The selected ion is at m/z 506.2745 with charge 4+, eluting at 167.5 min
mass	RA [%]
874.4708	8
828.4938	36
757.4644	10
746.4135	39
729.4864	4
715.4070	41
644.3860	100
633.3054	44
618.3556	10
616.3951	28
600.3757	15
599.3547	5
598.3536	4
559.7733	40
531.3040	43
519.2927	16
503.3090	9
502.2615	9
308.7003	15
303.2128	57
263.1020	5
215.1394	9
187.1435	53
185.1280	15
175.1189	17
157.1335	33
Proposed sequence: GRFGLLIFDEQGAVTDKR
Probability correct: 0.70
Competing matches: GRFGLLLFDEQGAVTDKR (0.25)
These differ only by I and L, which have the same mass.
Observed mass: 2021.069 Da
Marked peaks under the best match: 175.1189 (y1), 263.1020 (int. FD), 303.2128 (y2), 502.2615 (y9 2+), 503.3090 (a5), 519.2927 (y4), 531.3040 (b5), 559.7733 (y10 2+), 616.3951 (a6), 618.3556 (y5), 633.3054 (y11 2+), 644.3860 (b6), 746.4135 (y7), 757.4644 (b7), 874.4708 (y8)

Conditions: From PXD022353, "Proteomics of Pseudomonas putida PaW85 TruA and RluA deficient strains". Sampled organism(s): Pseudomonas putida KT2440. Sample conditions: strain: PaW85 (KT2440 isogenic); material: whole cells; genotype: wild type; medium: M9 glucose + casamino acids; time: mid-log phase. The sample was digested using trypsin. Measured on LTQ Orbitrap XL.